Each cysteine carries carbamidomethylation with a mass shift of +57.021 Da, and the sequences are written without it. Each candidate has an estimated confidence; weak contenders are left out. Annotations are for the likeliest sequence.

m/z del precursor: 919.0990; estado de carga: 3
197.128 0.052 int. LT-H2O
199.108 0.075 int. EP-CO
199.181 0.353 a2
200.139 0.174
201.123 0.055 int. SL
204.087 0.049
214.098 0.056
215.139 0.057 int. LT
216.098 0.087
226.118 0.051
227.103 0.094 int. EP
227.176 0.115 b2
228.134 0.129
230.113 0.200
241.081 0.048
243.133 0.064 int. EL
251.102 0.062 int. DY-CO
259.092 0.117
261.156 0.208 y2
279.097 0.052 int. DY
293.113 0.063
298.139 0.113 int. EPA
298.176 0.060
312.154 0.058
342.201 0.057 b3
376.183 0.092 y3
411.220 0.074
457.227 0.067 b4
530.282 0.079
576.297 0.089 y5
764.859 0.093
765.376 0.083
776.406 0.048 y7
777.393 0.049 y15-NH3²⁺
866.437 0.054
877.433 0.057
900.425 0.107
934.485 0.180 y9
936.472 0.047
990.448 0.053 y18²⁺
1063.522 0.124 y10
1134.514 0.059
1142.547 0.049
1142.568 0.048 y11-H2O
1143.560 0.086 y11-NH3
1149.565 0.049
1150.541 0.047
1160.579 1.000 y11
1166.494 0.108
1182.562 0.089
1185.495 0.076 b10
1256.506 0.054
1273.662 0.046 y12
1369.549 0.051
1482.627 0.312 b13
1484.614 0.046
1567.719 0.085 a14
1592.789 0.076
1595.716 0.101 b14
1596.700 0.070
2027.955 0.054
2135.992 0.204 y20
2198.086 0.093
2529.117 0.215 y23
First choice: LIDDYGVEEEPAELPEGTSLTVDNK, carrying a sodium ion in place of a proton (+21.982 Da) at an undetermined site (0.90)
Source protein: Transcriptional activator protein Pur-alpha (Pura, P42669) | Neutral mass: 2754.275 Da

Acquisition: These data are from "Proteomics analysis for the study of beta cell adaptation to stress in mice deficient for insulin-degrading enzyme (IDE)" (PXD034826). The specimen is from Mus musculus. Sample details: strain: NOD; material: pancreatic islets. enzyme=trypsin. Spectrometer: timsTOF. Note that fragments of known charge are reported as if singly charged.